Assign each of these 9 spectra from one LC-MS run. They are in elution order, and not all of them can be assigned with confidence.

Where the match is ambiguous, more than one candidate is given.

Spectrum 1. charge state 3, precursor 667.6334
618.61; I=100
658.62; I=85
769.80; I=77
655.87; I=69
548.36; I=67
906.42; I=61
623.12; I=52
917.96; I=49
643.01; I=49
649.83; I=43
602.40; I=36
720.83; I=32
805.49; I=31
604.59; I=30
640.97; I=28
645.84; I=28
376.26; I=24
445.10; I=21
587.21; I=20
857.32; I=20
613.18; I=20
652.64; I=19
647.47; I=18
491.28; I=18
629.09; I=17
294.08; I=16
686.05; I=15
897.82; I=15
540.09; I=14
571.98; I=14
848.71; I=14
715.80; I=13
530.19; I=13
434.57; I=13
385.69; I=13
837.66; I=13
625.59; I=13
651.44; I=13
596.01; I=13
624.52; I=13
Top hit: [+42.0106]-M[+15.9949]DSASQDINLNS[+79.9663]PNK[+229.1629], probability 0.99
Modified residues: acetylation on the N-terminus, oxidation on M1, phosphorylation on S12 and a TMT 6/10/11-plex tag on K15
Mass error: +1.1 ppm
From protein: Tumor protein D54 (Tpd52l2, Q9CYZ2)
What each peak is:
618.61; I=100 unknown
658.62; I=85 unknown
769.80; I=77 y11++
655.87; I=69 unknown
548.36; I=67 y7++
906.42; I=61 y14++ or b8+
623.12; I=52 unknown
917.96; I=49 unknown
643.01; I=49 unknown
649.83; I=43 unknown
602.40; I=36 unknown
720.83; I=32 y11-H3PO4++
805.49; I=31 y12++
604.59; I=30 y8++
640.97; I=28 unknown
645.84; I=28 unknown
376.26; I=24 y1+
445.10; I=21 unknown
587.21; I=20 y3+
857.32; I=20 unknown
613.18; I=20 unknown
652.64; I=19 unknown
647.47; I=18 unknown
491.28; I=18 y6++
629.09; I=17 unknown
294.08; I=16 unknown
686.05; I=15 unknown
897.82; I=15 unknown
540.09; I=14 unknown
571.98; I=14 unknown
848.71; I=14 unknown
715.80; I=13 unknown
530.19; I=13 unknown
434.57; I=13 unknown
385.69; I=13 unknown
837.66; I=13 unknown
625.59; I=13 unknown
651.44; I=13 unknown
596.01; I=13 unknown
624.52; I=13 b11++

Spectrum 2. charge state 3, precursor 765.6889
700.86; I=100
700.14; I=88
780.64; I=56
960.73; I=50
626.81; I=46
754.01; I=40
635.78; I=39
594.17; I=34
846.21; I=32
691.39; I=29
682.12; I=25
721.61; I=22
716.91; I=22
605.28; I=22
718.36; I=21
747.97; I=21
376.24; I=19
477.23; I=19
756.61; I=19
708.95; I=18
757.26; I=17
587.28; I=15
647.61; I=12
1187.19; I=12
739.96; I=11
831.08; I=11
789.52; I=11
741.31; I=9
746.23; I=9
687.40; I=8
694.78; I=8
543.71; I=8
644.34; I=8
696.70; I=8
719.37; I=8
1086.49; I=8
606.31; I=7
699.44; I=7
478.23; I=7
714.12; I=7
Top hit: [+229.1629]-DS[+79.9663]GTMGSDSDESVIQTK[+229.1629], probability 0.35; alternatively [+229.1629]-DSGTMGS[+79.9663]DSDESVIQTK[+229.1629], probability 0.15; alternatively [+229.1629]-DSGT[+79.9663]MGSDSDESVIQTK[+229.1629], probability 0.15; alternatively [+229.1629]-DSGTMGSDSDES[+79.9663]VIQTK[+229.1629], probability 0.10
What each peak is, taking the likeliest candidate:
700.86; I=100 unknown
700.14; I=88 unknown
780.64; I=56 unknown
960.73; I=50 b16++
626.81; I=46 unknown
754.01; I=40 unknown
635.78; I=39 unknown
594.17; I=34 unknown
846.21; I=32 b14++
691.39; I=29 unknown
682.12; I=25 unknown
721.61; I=22 unknown
716.91; I=22 unknown
605.28; I=22 y3+
718.36; I=21 y4+
747.97; I=21 y12++
376.24; I=19 y1+
477.23; I=19 y2+
756.61; I=19 unknown
708.95; I=18 unknown
757.26; I=17 unknown
587.28; I=15 y3-H2O+
647.61; I=12 b11-H3PO4++
1187.19; I=12 unknown
739.96; I=11 b12++
831.08; I=11 unknown
789.52; I=11 b13++
741.31; I=9 unknown
746.23; I=9 unknown
687.40; I=8 b11-H2O++
694.78; I=8 unknown
543.71; I=8 unknown
644.34; I=8 unknown
696.70; I=8 b11++
719.37; I=8 unknown
1086.49; I=8 unknown
606.31; I=7 y3+ isotope
699.44; I=7 unknown
478.23; I=7 y2+ isotope
714.12; I=7 unknown

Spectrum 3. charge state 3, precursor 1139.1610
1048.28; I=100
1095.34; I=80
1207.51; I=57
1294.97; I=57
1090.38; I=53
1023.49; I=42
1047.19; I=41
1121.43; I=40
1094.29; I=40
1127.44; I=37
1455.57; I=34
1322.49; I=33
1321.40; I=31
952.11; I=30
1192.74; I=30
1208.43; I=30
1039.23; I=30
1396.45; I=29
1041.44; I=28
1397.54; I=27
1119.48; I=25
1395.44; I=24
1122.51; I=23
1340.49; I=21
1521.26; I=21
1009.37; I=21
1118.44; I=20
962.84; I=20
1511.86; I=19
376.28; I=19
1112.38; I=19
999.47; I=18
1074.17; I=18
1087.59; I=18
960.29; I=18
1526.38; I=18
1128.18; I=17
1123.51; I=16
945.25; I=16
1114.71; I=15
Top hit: [+229.1629]-VEM[+15.9949]MSEAALNGNGEDLNSYDS[+79.9663]DDQEK[+229.1629], probability 0.65; alternatively [+229.1629]-VEM[+15.9949]MSEAALNGNGEDLNS[+79.9663]YDSDDQEK[+229.1629], probability 0.10; alternatively [+229.1629]-VEMM[+15.9949]SEAALNGNGEDLNS[+79.9663]YDSDDQEK[+229.1629], probability 0.10
From protein: CAP-Gly domain-containing linker protein 1 (Clip1, Q922J3)
What each peak is, taking the likeliest candidate:
1048.28; I=100 y16++
1095.34; I=80 unknown
1207.51; I=57 b9+
1294.97; I=57 unknown
1090.38; I=53 unknown
1023.49; I=42 b7+
1047.19; I=41 unknown
1121.43; I=40 unknown
1094.29; I=40 b8+
1127.44; I=37 unknown
1455.57; I=34 unknown
1322.49; I=33 unknown
1321.40; I=31 b10+
952.11; I=30 b6+
1192.74; I=30 unknown
1208.43; I=30 b9+ isotope
1039.23; I=30 y16-NH3++ or y16-H2O++
1396.45; I=29 unknown
1041.44; I=28 unknown
1397.54; I=27 unknown
1119.48; I=25 unknown
1395.44; I=24 y9+
1122.51; I=23 unknown
1340.49; I=21 y22++
1521.26; I=21 unknown
1009.37; I=21 unknown
1118.44; I=20 unknown
962.84; I=20 y14++
1511.86; I=19 unknown
376.28; I=19 y1+
1112.38; I=19 y18-H3PO4++
999.47; I=18 unknown
1074.17; I=18 unknown
1087.59; I=18 unknown
960.29; I=18 unknown
1526.38; I=18 unknown
1128.18; I=17 y7-NH3+
1123.51; I=16 unknown
945.25; I=16 b16-H2O++ or b16-NH3++
1114.71; I=15 unknown

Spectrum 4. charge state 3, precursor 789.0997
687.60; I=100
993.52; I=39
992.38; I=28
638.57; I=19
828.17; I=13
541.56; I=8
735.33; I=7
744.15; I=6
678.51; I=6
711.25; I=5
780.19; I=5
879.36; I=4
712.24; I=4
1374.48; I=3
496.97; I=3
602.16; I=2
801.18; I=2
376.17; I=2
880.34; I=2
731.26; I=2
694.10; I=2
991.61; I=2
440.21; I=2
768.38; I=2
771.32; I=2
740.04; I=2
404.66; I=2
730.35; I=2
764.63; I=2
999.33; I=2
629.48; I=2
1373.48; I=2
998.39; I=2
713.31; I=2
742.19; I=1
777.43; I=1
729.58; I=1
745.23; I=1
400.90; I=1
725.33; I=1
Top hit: [+229.1629]-EIPAAPALPPT[+79.9663]PTPTPEK[+229.1629], probability 0.55; alternatively [+229.1629]-EIPAAPALPPTPTPT[+79.9663]PEK[+229.1629], probability 0.25; alternatively [+229.1629]-EIPAAPALPPTPT[+79.9663]PTPEK[+229.1629], probability 0.20
From protein: Protein PRRC2A (Prrc2a, Q7TSC1)
What each peak is, taking the likeliest candidate:
687.60; I=100 y10++
993.52; I=39 unknown
992.38; I=28 b8+
638.57; I=19 y9++ or y10-H3PO4++
828.17; I=13 y13++
541.56; I=8 y8-H3PO4++
735.33; I=7 unknown
744.15; I=6 y11++
678.51; I=6 unknown
711.25; I=5 b5+
780.19; I=5 unknown
879.36; I=4 b7+
712.24; I=4 unknown
1374.48; I=3 unknown
496.97; I=3 unknown
602.16; I=2 y3+
801.18; I=2 unknown
376.17; I=2 y1+
880.34; I=2 b7+ isotope
731.26; I=2 unknown
694.10; I=2 unknown
991.61; I=2 unknown
440.21; I=2 unknown
768.38; I=2 unknown
771.32; I=2 unknown
740.04; I=2 unknown
404.66; I=2 unknown
730.35; I=2 unknown
764.63; I=2 unknown
999.33; I=2 unknown
629.48; I=2 unknown
1373.48; I=2 unknown
998.39; I=2 y7+
713.31; I=2 unknown
742.19; I=1 unknown
777.43; I=1 unknown
729.58; I=1 unknown
745.23; I=1 unknown
400.90; I=1 unknown
725.33; I=1 unknown

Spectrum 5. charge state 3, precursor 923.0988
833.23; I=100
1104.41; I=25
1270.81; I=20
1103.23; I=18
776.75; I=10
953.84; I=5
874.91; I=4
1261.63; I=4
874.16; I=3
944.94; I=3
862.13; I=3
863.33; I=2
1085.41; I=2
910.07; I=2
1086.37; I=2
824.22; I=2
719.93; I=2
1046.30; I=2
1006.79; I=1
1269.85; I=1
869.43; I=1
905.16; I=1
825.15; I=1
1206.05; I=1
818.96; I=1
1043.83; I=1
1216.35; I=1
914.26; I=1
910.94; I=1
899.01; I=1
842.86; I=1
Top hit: [+229.1629]-M[+15.9949]LSHDPDPNGELLPGS[+79.9663]PTPEEPI, probability 0.50; alternatively [+229.1629]-M[+15.9949]LSHDPDPNGELLPGSPT[+79.9663]PEEPI, probability 0.40
What each peak is, taking the likeliest candidate:
833.23; I=100 b13++
1104.41; I=25 unknown
1270.81; I=20 unknown
1103.23; I=18 y10+
776.75; I=10 b12++
953.84; I=5 unknown
874.91; I=4 unknown
1261.63; I=4 unknown
874.16; I=3 unknown
944.94; I=3 b16-H3PO4++
862.13; I=3 unknown
863.33; I=2 unknown
1085.41; I=2 unknown
910.07; I=2 unknown
1086.37; I=2 unknown
824.22; I=2 unknown
719.93; I=2 unknown
1046.30; I=2 unknown
1006.79; I=1 unknown
1269.85; I=1 unknown
869.43; I=1 unknown
905.16; I=1 unknown
825.15; I=1 unknown
1206.05; I=1 unknown
818.96; I=1 unknown
1043.83; I=1 unknown
1216.35; I=1 unknown
914.26; I=1 unknown
910.94; I=1 unknown
899.01; I=1 unknown
842.86; I=1 unknown

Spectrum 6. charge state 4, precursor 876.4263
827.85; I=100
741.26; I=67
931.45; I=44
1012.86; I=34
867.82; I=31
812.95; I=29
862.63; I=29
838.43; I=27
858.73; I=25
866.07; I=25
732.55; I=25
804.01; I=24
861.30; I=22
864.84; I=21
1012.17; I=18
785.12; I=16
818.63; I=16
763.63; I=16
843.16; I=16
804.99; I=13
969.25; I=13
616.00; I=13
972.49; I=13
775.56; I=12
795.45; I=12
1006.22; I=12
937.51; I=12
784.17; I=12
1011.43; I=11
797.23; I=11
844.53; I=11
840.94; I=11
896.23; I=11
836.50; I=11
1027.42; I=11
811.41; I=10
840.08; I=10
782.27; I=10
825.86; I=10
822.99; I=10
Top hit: [+229.1629]-SPGAFDMSGVGGSLAESVGSPPPAATPTPT[+79.9663]PPTR, probability 0.25; alternatively [+229.1629]-SPGAFDMSGVGGSLAESVGSPPPAAT[+79.9663]PTPTPPTR, probability 0.15; alternatively [+229.1629]-SPGAFDMSGVGGSLAESVGSPPPAATPT[+79.9663]PTPPTR, probability 0.10; alternatively [+229.1629]-SPGAFDMSGVGGSLAESVGSPPPAATPTPTPPT[+79.9663]R, probability 0.05
What each peak is, taking the likeliest candidate:
827.85; I=100 unknown
741.26; I=67 y14++
931.45; I=44 unknown
1012.86; I=34 unknown
867.82; I=31 unknown
812.95; I=29 unknown
862.63; I=29 y17++
838.43; I=27 unknown
858.73; I=25 unknown
866.07; I=25 unknown
732.55; I=25 unknown
804.01; I=24 unknown
861.30; I=22 unknown
864.84; I=21 unknown
1012.17; I=18 b20++
785.12; I=16 unknown
818.63; I=16 unknown
763.63; I=16 unknown
843.16; I=16 unknown
804.99; I=13 unknown
969.25; I=13 unknown
616.00; I=13 unknown
972.49; I=13 unknown
775.56; I=12 unknown
795.45; I=12 unknown
1006.22; I=12 y20++
937.51; I=12 unknown
784.17; I=12 unknown
1011.43; I=11 unknown
797.23; I=11 unknown
844.53; I=11 unknown
840.94; I=11 unknown
896.23; I=11 unknown
836.50; I=11 unknown
1027.42; I=11 unknown
811.41; I=10 unknown
840.08; I=10 unknown
782.27; I=10 unknown
825.86; I=10 unknown
822.99; I=10 unknown

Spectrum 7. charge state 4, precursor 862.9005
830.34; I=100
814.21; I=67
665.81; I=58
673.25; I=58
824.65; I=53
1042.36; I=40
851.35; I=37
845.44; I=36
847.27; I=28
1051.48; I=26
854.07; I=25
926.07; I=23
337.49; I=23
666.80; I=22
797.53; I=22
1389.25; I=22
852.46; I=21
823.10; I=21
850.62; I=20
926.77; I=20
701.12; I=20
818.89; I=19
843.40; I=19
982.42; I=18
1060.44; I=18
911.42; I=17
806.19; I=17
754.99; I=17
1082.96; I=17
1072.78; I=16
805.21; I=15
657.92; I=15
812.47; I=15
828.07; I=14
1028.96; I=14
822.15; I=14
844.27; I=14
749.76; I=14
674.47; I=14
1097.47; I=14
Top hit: [+229.1629]-MDS[+79.9663]SNTQGIENPGFETTPPFQGMPEAK[+229.1629], probability 0.25; alternatively [+229.1629]-MDSS[+79.9663]NTQGIENPGFETTPPFQGMPEAK[+229.1629], probability 0.20; alternatively [+229.1629]-MDSSNTQGIENPGFETT[+79.9663]PPFQGMPEAK[+229.1629], probability 0.05; alternatively [+229.1629]-MDSSNT[+79.9663]QGIENPGFETTPPFQGMPEAK[+229.1629], probability 0.05
What each peak is, taking the likeliest candidate:
830.34; I=100 unknown
814.21; I=67 unknown
665.81; I=58 y10++
673.25; I=58 y4+
824.65; I=53 unknown
1042.36; I=40 unknown
851.35; I=37 unknown
845.44; I=36 b14-H3PO4++
847.27; I=28 b6-H3PO4+
1051.48; I=26 unknown
854.07; I=25 unknown
926.07; I=23 unknown
337.49; I=23 y4++
666.80; I=22 unknown
797.53; I=22 unknown
1389.25; I=22 unknown
852.46; I=21 unknown
823.10; I=21 unknown
850.62; I=20 unknown
926.77; I=20 unknown
701.12; I=20 unknown
818.89; I=19 unknown
843.40; I=19 y6-H2O+
982.42; I=18 y16++
1060.44; I=18 b17++
911.42; I=17 unknown
806.19; I=17 unknown
754.99; I=17 unknown
1082.96; I=17 unknown
1072.78; I=16 unknown
805.21; I=15 unknown
657.92; I=15 unknown
812.47; I=15 unknown
828.07; I=14 unknown
1028.96; I=14 unknown
822.15; I=14 unknown
844.27; I=14 unknown
749.76; I=14 unknown
674.47; I=14 unknown
1097.47; I=14 unknown

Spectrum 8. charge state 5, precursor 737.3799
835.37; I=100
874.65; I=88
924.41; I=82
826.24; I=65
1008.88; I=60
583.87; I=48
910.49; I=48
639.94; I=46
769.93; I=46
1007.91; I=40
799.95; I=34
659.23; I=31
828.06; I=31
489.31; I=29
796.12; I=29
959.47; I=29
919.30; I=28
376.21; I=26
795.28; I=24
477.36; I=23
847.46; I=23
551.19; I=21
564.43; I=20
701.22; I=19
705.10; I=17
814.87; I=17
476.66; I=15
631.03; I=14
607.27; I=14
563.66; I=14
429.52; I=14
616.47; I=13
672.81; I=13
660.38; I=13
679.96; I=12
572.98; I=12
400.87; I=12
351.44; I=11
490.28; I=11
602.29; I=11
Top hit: [+229.1629]-VPM[+15.9949]AGVGGTEGPEQLPAPC[+57.0215]PSQTGS[+79.9663]PPVGLIK[+229.1629], probability 0.70; alternatively [+229.1629]-VPM[+15.9949]AGVGGTEGPEQLPAPC[+57.0215]PS[+79.9663]QTGSPPVGLIK[+229.1629], probability 0.10; alternatively [+229.1629]-VPM[+15.9949]AGVGGTEGPEQLPAPC[+57.0215]PSQT[+79.9663]GSPPVGLIK[+229.1629], probability 0.05
From protein: Ataxin-2-like protein (Atxn2l, Q7TQH0)
What each peak is, taking the likeliest candidate:
835.37; I=100 unknown
874.65; I=88 unknown
924.41; I=82 unknown
826.24; I=65 unknown
1008.88; I=60 unknown
583.87; I=48 unknown
910.49; I=48 unknown
639.94; I=46 unknown
769.93; I=46 unknown
1007.91; I=40 y17++
799.95; I=34 unknown
659.23; I=31 y4+
828.06; I=31 unknown
489.31; I=29 y2+
796.12; I=29 unknown
959.47; I=29 y16++
919.30; I=28 b17++
376.21; I=26 y1+
795.28; I=24 unknown
477.36; I=23 unknown
847.46; I=23 unknown
551.19; I=21 unknown
564.43; I=20 unknown
701.22; I=19 b5+
705.10; I=17 unknown
814.87; I=17 unknown
476.66; I=15 unknown
631.03; I=14 unknown
607.27; I=14 unknown
563.66; I=14 unknown
429.52; I=14 unknown
616.47; I=13 unknown
672.81; I=13 unknown
660.38; I=13 y4+ isotope
679.96; I=12 unknown
572.98; I=12 unknown
400.87; I=12 unknown
351.44; I=11 unknown
490.28; I=11 y2+ isotope
602.29; I=11 y3+

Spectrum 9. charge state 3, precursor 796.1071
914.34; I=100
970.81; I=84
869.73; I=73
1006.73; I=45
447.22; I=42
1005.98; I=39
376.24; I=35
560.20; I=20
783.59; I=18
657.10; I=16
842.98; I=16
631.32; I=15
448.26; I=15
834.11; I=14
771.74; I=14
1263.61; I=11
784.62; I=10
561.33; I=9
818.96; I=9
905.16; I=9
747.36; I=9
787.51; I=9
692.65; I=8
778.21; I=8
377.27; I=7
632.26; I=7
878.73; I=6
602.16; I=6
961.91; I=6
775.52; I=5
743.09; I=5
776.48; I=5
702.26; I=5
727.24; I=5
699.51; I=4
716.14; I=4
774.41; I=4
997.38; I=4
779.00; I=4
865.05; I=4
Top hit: [+229.1629]-SATISGS[+79.9663]ATNLASLTAALAK[+229.1629], probability 0.30; alternatively [+229.1629]-SATIS[+79.9663]GSATNLASLTAALAK[+229.1629], probability 0.30; alternatively [+229.1629]-SATISGSAT[+79.9663]NLASLTAALAK[+229.1629], probability 0.15; alternatively [+229.1629]-SAT[+79.9663]ISGSATNLASLTAALAK[+229.1629], probability 0.05
What each peak is, taking the likeliest candidate:
914.34; I=100 b17++
970.81; I=84 b18++
869.73; I=73 b16-H2O++
1006.73; I=45 unknown
447.22; I=42 y2+
1005.98; I=39 b19++
376.24; I=35 y1+
560.20; I=20 y3+
783.59; I=18 b14-H2O++
657.10; I=16 b11++
842.98; I=16 b15++
631.32; I=15 y4+
448.26; I=15 y2+ isotope
834.11; I=14 b15-H2O++
771.74; I=14 y14-H3PO4++
1263.61; I=11 unknown
784.62; I=10 unknown
561.33; I=9 y3+ isotope
818.96; I=9 unknown
905.16; I=9 b17-H2O++
747.36; I=9 unknown
787.51; I=9 unknown
692.65; I=8 unknown
778.21; I=8 unknown
377.27; I=7 y1+ isotope
632.26; I=7 y4+ isotope
878.73; I=6 b16++
602.16; I=6 b4+
961.91; I=6 unknown
775.52; I=5 unknown
743.09; I=5 unknown
776.48; I=5 unknown
702.26; I=5 unknown
727.24; I=5 unknown
699.51; I=4 unknown
716.14; I=4 unknown
774.41; I=4 unknown
997.38; I=4 unknown
779.00; I=4 unknown
865.05; I=4 b17-H3PO4++

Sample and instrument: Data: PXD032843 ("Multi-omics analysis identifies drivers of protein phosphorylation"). Taxonomy: Mus musculus. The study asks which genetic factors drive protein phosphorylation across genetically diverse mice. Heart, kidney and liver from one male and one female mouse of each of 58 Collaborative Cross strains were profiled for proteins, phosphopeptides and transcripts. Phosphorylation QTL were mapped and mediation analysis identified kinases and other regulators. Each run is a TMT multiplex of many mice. Recorded for this sample: strain: Collaborative Cross strains (mixed in multiplex); material: liver; treatment: fasted 6 hours; extract: Fe-NTA phosphopeptide enrichment; multiplexed samples: male and female mice of 58 Collaborative Cross strains plus pooled reference. The protease here was trypsin. Fragmented using CID. Fragment masses are of low resolution, good to about 0.5 m/z.